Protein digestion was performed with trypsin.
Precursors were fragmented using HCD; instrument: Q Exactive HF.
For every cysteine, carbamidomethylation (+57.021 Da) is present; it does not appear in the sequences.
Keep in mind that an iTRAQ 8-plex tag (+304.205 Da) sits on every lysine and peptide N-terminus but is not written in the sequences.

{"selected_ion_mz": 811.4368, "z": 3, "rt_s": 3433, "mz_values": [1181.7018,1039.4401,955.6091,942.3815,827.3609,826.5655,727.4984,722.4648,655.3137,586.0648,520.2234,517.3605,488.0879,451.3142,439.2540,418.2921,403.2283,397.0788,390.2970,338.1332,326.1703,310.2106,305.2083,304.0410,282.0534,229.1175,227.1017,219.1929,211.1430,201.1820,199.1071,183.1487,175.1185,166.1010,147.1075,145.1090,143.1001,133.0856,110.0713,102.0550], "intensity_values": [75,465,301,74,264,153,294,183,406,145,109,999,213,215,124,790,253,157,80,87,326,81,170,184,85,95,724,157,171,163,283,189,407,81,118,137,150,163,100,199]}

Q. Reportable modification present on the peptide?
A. No, none.

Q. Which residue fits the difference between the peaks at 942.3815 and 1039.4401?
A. The gap equals 97.0586 and corresponds to proline (P), which has a residue mass of 97.0528.

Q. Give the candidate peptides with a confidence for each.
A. IVPIVEPEVLPDGDHDLDR
Match probability: 0.99

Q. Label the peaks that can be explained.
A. 102.0550 [immonium E], 110.0713 [immonium H], 175.1185 [y1], 183.1487 [internal-PI-CO], 199.1071 [internal-EP-CO], 211.1430 [internal-PI], 227.1017 [internal-EP], 229.1175 [internal-VE], 310.2106 [internal-VPI], 326.1703 [internal-VEP], 390.2970 [a1], 403.2283 [y3], 418.2921 [b1], 439.2540 [internal-PIVE], 517.3605 [b2], 520.2234 [y9++], 655.3137 [y5], 727.4984 [b4], 826.5655 [b5], 827.3609 [y7], 942.3815 [y8], 955.6091 [b6], 1039.4401 [y9], 1181.7018 [b8]

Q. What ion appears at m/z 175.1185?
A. That's y1 at m/z 175.1185, in other words the last residue (R), charge 1+.

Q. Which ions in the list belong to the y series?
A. y1, y3, y5, y7, y8 and y9.

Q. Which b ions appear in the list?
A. b1, b2, b4, b5, b6 and b8.